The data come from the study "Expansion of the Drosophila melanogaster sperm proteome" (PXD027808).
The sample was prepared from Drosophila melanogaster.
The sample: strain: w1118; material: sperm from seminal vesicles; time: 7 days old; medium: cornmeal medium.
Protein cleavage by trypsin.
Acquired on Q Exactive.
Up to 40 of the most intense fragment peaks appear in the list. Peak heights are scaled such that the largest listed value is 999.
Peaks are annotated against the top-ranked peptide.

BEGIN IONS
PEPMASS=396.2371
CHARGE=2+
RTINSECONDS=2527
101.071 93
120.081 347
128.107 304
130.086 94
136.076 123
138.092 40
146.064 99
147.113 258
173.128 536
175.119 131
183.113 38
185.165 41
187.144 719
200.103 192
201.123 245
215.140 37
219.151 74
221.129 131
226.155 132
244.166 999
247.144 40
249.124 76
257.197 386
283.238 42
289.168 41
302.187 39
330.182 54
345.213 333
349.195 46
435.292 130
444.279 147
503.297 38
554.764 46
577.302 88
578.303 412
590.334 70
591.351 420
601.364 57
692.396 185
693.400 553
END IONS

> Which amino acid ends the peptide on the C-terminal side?
Lysine, K.

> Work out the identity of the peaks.
ion	m/z
y1 +K	147.113
y2 +P	244.166
y3 +T	345.213
y4 +V	444.279
y5 +F	591.351
y6 +T	692.396
b2 +VT	201.123
y1-NH3	130.086
y2-H2O	226.155
b2-H2O	183.113
b3-H2O	330.182
a2	173.128
int(FV-CO)	219.151
int(TF-CO)	221.129
int(FV)	247.144
int(TF)	249.124
immonium F	120.081

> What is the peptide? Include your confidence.
VTFVTPK
Match probability: 0.99

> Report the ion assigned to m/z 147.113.
Ion y1 is the peak at m/z 147.113: the last residue (K), charge 1+.